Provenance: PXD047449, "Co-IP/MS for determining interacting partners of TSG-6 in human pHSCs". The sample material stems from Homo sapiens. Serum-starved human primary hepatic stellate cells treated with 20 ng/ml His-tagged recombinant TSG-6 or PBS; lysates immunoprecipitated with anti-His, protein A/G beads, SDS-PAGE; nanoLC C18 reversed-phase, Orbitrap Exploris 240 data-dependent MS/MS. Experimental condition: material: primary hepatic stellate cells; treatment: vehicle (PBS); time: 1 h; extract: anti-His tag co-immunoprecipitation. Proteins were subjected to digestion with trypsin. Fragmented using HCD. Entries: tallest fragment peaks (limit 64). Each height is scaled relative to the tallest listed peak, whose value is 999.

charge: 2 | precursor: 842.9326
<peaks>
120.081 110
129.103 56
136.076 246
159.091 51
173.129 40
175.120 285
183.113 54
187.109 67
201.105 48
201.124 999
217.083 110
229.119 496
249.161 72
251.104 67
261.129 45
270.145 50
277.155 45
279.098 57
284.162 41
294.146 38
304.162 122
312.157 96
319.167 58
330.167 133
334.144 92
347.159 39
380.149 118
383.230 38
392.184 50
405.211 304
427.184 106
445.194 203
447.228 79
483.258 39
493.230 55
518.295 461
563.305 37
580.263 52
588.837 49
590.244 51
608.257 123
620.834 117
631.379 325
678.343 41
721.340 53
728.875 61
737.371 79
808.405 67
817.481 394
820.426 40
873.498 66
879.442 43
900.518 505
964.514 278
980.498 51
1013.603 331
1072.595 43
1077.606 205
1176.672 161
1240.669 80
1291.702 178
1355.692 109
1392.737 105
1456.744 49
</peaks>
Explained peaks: 175.12 -> y1 +R, 304.16 -> y2 +E, 405.21 -> y3 +T, 518.30 -> y4 +L, 631.38 -> y5 +I, 817.48 -> y6 +K[Carboxymethyl], 964.51 -> y7 +M[Oxidation], 1077.61 -> y8 +L, 1240.67 -> y9 +Y, 620.83 -> y9++, 1355.69 -> y10 +D, 678.34 -> y10++, 1456.74 -> y11 +T, 728.88 -> y11++, 229.12 -> b2 +DL, 330.17 -> b3 +T, 445.19 -> b4 +D, 608.26 -> b5 +Y, 721.34 -> b6 +L, 900.52 -> y7-CH4SO, 1013.60 -> y8-CH4SO, 1176.67 -> y9-CH4SO, 588.84 -> y9-CH4SO++, 1291.70 -> y10-CH4SO, 1392.74 -> y11-CH4SO, 312.16 -> b3-H2O, 427.18 -> b4-H2O, 590.24 -> b5-H2O, 201.12 -> a2, 580.26 -> a5, 217.08 -> internal TD, 249.16 -> internal YL-CO, 251.10 -> internal DY-CO, 261.13 -> internal LM[Oxidation], 277.16 -> internal YL, 279.10 -> internal DY, 334.14 -> internal M[Oxidation]K[Carboxymethyl], 380.15 -> internal TDY, 392.18 -> internal DYL, 447.23 -> internal LM[Oxidation]K[Carboxymethyl], 493.23 -> internal LTDY, 136.08 -> imm Y
Best candidate: DLTDYLM[Oxidation]K[Carboxymethyl]ILTER (0.75)
Measured neutral mass: 1683.851 Da